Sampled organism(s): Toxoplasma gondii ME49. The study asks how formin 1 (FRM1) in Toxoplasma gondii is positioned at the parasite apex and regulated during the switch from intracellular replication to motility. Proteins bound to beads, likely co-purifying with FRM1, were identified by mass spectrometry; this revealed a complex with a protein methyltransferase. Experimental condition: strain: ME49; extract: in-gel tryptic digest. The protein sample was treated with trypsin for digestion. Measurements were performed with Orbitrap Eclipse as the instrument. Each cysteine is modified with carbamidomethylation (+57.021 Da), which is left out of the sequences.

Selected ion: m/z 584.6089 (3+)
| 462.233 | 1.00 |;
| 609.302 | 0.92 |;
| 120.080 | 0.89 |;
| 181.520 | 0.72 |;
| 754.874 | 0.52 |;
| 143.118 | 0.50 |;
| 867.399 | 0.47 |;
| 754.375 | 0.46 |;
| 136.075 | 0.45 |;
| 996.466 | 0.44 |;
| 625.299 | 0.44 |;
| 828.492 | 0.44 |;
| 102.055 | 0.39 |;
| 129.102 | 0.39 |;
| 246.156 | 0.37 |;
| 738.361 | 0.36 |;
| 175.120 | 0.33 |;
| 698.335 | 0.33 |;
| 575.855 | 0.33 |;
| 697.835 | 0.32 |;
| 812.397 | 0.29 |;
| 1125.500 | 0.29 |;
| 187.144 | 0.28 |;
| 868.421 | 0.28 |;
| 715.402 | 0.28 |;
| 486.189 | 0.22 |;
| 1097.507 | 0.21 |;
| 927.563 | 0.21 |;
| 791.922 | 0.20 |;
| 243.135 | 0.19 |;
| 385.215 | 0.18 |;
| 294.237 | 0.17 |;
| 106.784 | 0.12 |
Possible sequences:
1) EDLERLEEEFSEAR (prob. 99%)
Monoisotopic mass: 1750.8010 Da | Precursor error: +2.2 ppm | Bonds covered: 6 of 13 | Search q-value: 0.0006 | Taxon: Toxoplasma gondii
Matched peaks: 175.120 y1; 246.156 y2; 462.233 y4; 609.302 y5; 697.835 y11^2; 754.375 y12^2; 625.299 b5-H2O; 996.466 b8-H2O; 102.055 a1; 243.135 int LE; 120.080 immonium F; 698.335 y11^2 M+1; 754.874 y12^2 M+1